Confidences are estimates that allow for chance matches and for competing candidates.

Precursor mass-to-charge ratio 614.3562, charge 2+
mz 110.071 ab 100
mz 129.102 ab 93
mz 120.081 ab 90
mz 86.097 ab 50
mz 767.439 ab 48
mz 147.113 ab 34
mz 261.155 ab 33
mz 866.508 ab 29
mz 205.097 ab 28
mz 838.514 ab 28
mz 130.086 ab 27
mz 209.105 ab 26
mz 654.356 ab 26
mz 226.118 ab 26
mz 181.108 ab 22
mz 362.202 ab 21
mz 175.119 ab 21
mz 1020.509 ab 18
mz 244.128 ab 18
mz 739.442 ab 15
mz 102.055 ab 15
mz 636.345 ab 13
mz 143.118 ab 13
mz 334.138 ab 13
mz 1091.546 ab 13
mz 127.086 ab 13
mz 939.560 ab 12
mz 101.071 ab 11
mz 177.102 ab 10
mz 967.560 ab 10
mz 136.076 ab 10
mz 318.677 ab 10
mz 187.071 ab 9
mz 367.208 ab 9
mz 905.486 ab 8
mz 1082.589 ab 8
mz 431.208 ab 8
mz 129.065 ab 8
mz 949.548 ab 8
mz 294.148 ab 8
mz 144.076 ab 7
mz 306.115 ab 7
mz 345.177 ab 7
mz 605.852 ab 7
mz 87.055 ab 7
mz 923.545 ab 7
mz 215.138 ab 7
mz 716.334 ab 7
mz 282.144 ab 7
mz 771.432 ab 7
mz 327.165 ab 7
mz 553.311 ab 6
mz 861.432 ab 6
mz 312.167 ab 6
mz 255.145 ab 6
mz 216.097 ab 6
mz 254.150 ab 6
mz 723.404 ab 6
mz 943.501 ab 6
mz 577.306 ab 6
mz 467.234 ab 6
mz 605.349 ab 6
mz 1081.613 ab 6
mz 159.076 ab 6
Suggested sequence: (cam)-RPEITLVTNK, 0.45 or RPE(cam)ITLVTNK, 0.10
The doubt is over which residue is modified.
Measured neutral mass: 1226.698 Da
Annotation (best match): 86.097 is Imm-L/I; 87.055 is Imm-N; 102.055 is Imm-E; 129.102 is y(1)-H2O; 130.086 is y(1)-NH3; 147.113 is y(1); 244.128 is y(2)-NH3; 261.155 is y(2); 318.677 is b(5)-H2O^2; 345.177 is y(3)-NH3; 362.202 is y(3); 553.311 is b(4); 605.349 is precursor-H2O^2; 605.852 is precursor-H2O^2 13C; 636.345 is b(5)-H2O; 654.356 is b(5); 739.442 is a(6); 767.439 is b(6); 838.514 is a(7); 866.508 is b(7); 939.560 is a(8); 949.548 is b(8)-H2O; 967.560 is b(8)

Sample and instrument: Taxon: Escherichia coli. Protein cleavage by trypsin. The fragmentation method was HCD, and the measurements were made on Q Exactive.